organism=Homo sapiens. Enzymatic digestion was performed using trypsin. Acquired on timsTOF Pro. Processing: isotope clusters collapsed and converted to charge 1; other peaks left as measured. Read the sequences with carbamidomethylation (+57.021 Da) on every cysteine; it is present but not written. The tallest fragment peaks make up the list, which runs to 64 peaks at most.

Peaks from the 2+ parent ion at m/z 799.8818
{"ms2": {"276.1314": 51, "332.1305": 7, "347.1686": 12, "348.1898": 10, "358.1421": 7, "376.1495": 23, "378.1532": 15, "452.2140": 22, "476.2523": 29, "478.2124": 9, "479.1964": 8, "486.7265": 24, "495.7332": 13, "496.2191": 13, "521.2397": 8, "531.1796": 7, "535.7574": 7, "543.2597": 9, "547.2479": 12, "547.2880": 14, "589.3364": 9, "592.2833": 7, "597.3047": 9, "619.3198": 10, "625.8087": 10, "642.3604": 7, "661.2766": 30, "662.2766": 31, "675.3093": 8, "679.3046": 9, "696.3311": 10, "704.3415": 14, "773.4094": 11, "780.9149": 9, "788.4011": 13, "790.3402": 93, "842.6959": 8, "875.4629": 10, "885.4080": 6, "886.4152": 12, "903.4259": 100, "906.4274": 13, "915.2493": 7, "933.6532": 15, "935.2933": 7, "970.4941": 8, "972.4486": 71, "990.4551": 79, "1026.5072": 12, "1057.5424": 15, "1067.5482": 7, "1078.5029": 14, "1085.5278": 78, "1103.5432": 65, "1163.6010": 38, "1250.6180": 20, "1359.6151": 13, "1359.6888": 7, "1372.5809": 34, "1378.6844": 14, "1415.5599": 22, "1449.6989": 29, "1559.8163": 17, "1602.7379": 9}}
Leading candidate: DPYTGQQISLFQAM - near certain
Cleavages seen: 9 of 13; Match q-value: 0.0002; Measured neutral mass: 1597.749 Da; Peptide ends: one end was not made by the enzyme; Stretches of unproven order: D1-Y3, T4-Q6
Fragment matches:
332.1305	y3-NH3
348.1898	internal SLF
358.1421	b3-H2O
376.1495	b3
476.2523	internal SLFQ
478.2124	y4-H2O
479.1964	y4-NH3
496.2191	y4
592.2833	y5-NH3
662.2766	b6
675.3093	internal PYTGQQ
679.3046	y6-NH3
696.3311	y6
790.3402	b7
885.4080	b8-H2O
903.4259	b8
972.4486	b9-H2O
990.4551	b9
1085.5278	b10-H2O
1103.5432	b10
1250.6180	b11
1378.6844	b12
1449.6989	b13